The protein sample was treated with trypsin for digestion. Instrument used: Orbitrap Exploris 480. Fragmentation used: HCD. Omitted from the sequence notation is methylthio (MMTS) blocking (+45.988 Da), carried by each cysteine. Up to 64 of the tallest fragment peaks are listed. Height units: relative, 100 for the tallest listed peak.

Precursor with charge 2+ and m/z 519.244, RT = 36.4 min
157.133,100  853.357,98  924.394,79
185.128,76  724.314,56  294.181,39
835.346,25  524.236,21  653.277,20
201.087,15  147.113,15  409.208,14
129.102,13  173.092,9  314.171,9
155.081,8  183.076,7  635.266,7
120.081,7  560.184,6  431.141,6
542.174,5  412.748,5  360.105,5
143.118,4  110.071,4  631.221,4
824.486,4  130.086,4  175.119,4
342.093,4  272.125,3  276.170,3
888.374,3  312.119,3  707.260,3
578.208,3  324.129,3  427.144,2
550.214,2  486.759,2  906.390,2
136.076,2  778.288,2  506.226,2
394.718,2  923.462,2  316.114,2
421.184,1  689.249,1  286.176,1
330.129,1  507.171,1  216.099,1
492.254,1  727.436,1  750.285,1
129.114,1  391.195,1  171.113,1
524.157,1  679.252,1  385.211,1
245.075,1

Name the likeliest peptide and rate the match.
#1 LAEAEDDFK [99%]

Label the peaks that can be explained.
y1 at 147.113, y2 at 294.181, y3 at 409.208, y4 at 524.236, y5 at 653.277, y6 at 724.314, y7 at 853.357, y8 at 924.394, b2 at 185.128, b3 at 314.171, b4 at 385.211, y1-18 at 129.102, y1-17 at 130.086, y2-18 at 276.170, y3-18 at 391.195, y4-18 at 506.226, y5-18 at 635.266, y7-18 at 835.346, y8-18 at 906.390, a2 at 157.133, a3 at 286.176, int. AE-28 at 173.092, int. AE-18 at 183.076, int. AE at 201.087, int. ED at 245.075, int. AEA at 272.125, int. EAE-18 at 312.119, int. AED at 316.114, int. EAE at 330.129, int. EDD-18 at 342.093, int. EDD at 360.105, int. AEDD at 431.141, int. EDDF at 507.171, imm. F at 120.081